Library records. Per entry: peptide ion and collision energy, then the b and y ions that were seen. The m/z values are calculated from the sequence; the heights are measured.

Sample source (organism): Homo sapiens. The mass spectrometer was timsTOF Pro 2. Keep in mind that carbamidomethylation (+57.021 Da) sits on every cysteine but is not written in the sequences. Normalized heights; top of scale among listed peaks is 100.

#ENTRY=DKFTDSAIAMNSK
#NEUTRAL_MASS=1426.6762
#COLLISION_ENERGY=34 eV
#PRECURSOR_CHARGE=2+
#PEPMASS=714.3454
|MZ|Abund|annotation|
|:-:|:-:|:-:|
|244.129|79.1|b2|
|348.188|80.0|y3|
|391.198|51.8|b3|
|479.228|68.2|y4|
|492.245|35.4|b4|
|550.265|70.0|y5|
|607.272|44.6|b5|
|663.349|57.3|y6|
|694.304|56.3|b6|
|734.387|64.6|y7|
|765.341|49.1|b7|
|821.419|86.4|y8|
|878.425|72.7|b8|
|936.445|44.6|y9|
|949.463|42.7|b9|
|1037.493|100.0|y10|
|1080.503|58.2|b10|
|1184.562|58.2|y11|
|1194.546|28.2|b11|
|1281.578|44.6|b12|
END

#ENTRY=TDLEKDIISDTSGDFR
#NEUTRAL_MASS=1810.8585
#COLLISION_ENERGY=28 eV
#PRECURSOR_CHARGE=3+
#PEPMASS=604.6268
|MZ|Abund|annotation|
|:-:|:-:|:-:|
|217.082|24.4|b2|
|322.187|30.4|y2|
|330.166|18.2|b3|
|341.661|7.8|y6++|
|399.175|20.0|y7++|
|408.211|5.2|b7++|
|437.214|19.2|y3|
|442.691|32.0|y8++|
|459.209|24.4|b4|
|464.753|23.6|b8++|
|494.236|60.3|y4|
|499.233|22.3|y9++|
|508.269|19.2|b9++|
|565.782|23.9|b10++|
|581.268|61.0|y5|
|587.304|15.3|b5|
|616.306|23.1|b11++|
|659.822|33.5|b12++|
|677.336|40.5|y12++|
|682.315|55.3|y6|
|702.330|30.6|b6|
|741.857|36.4|y13++|
|745.846|16.4|b14++|
|797.342|19.0|y7|
|798.399|75.0|y14++|
|815.415|68.3|b7|
|819.381|14.8|b15++|
|855.913|10.9|y15++|
|884.374|100.0|y8|
|928.499|50.4|b8|
|997.458|20.3|y9|
|1015.531|5.2|b9|
|1110.543|2.6|y10|
|1130.558|27.0|b10|
|1231.605|5.5|b11|
END

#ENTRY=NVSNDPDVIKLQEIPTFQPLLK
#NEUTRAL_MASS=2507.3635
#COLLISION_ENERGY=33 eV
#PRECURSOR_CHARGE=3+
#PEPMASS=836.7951
|MZ|Abund|annotation|
|:-:|:-:|:-:|
|214.119|35.7|b2|
|301.151|41.5|b3|
|415.194|30.4|b4|
|470.334|36.8|y4|
|472.284|79.0|y8++|
|528.826|38.0|y9++|
|530.221|97.7|b5|
|593.348|32.7|y10++|
|598.320|25.7|b11++|
|598.392|15.2|y5|
|662.349|64.3|b12++|
|713.919|60.8|y12++|
|726.870|81.3|b13++|
|742.300|28.1|b7|
|745.461|7.0|y6|
|777.966|94.7|y13++|
|783.412|55.6|b14++|
|834.508|27.5|y14++|
|841.369|38.6|b8|
|846.508|11.7|y7|
|882.462|71.3|b16++|
|884.043|32.7|y15++|
|943.561|100.0|y8|
|954.453|29.8|b9|
|990.082|39.8|y17++|
|1020.026|5.8|b18++|
|1047.596|32.7|y18++|
|1056.645|45.6|y9|
|1082.548|49.1|b10|
|1104.617|30.4|y19++|
|1125.094|39.8|b20++|
|1148.133|63.7|y20++|
|1181.636|40.4|b21++|
|1185.688|18.1|y10|
|1195.632|32.7|b11|
END

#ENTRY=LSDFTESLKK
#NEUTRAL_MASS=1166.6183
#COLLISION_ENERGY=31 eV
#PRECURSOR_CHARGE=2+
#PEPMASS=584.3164
|MZ|Abund|annotation|
|:-:|:-:|:-:|
|275.208|34.4|y2|
|316.150|10.9|b3|
|388.292|30.2|y3|
|463.219|57.8|b4|
|475.324|17.2|y4|
|564.266|14.1|b5|
|604.366|41.1|y5|
|693.309|22.9|b6|
|705.414|100.0|y6|
|780.341|26.0|b7|
|852.483|44.3|y7|
|967.509|55.7|y8|
|1021.520|37.0|b9|
|1054.542|56.2|y9|
END

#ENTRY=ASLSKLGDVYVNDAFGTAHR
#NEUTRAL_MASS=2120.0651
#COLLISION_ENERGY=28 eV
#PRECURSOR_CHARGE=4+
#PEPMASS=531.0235
|MZ|Abund|annotation|
|:-:|:-:|:-:|
|312.178|37.2|y2|
|359.193|34.4|b4|
|383.215|35.8|y3|
|484.263|46.6|y4|
|494.733|74.3|y9++|
|541.284|54.7|y5|
|544.268|48.0|y10++|
|567.314|40.6|b11++|
|600.372|39.9|b6|
|624.335|82.4|b12++|
|625.799|42.6|y11++|
|657.393|44.6|b7|
|688.353|100.0|y6|
|759.390|25.0|y7|
|772.420|31.8|b8|
|817.900|30.4|y15++|
|819.412|27.7|b16++|
|871.488|18.9|b9|
|874.417|18.2|y8|
|988.460|64.2|y9|
|1034.552|28.4|b10|
|1087.528|18.9|y10|
END